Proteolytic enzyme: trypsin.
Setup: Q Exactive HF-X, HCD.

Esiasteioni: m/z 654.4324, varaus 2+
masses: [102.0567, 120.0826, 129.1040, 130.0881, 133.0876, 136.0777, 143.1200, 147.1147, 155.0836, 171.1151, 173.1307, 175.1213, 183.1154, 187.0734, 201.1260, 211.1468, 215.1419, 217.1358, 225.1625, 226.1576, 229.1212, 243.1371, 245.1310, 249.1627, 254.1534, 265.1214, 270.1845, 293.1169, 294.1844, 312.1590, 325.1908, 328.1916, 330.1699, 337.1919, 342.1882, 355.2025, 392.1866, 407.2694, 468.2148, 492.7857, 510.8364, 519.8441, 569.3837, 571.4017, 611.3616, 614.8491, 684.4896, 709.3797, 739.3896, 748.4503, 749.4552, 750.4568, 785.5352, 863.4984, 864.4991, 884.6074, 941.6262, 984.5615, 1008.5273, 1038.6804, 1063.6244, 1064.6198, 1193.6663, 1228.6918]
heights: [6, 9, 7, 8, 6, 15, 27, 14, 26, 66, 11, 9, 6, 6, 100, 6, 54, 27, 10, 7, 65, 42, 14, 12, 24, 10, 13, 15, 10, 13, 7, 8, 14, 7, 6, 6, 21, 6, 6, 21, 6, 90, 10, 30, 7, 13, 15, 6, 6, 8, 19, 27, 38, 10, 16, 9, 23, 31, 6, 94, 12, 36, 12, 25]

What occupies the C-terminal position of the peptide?
Arginine, written R.

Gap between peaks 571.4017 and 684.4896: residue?
Taking the difference yields 113.0879, in agreement with leucine or isoleucine (L/I), residue mass 113.0841.

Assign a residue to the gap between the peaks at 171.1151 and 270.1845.
Observed difference: 99.0694. Matching residue: valine (V). Residue mass: 99.0684.

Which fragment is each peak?
a2 (143.1200); b2 (171.1151); y1 (175.1213); int(VPG) (254.1534); b3 (270.1845); int(PGVT) (355.2025); y10-H2O²⁺ (510.8364); y10²⁺ (519.8441); y11²⁺ (569.3837); y5 (571.4017); y6 (684.4896); y7 (785.5352); y8 (884.6074); y9 (941.6262); y10 (1038.6804)

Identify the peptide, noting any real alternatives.
AVVPGVTLGLLLR (confident)

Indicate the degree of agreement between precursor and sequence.
Calculated m/z 654.4241 implies an error of +12.7 ppm.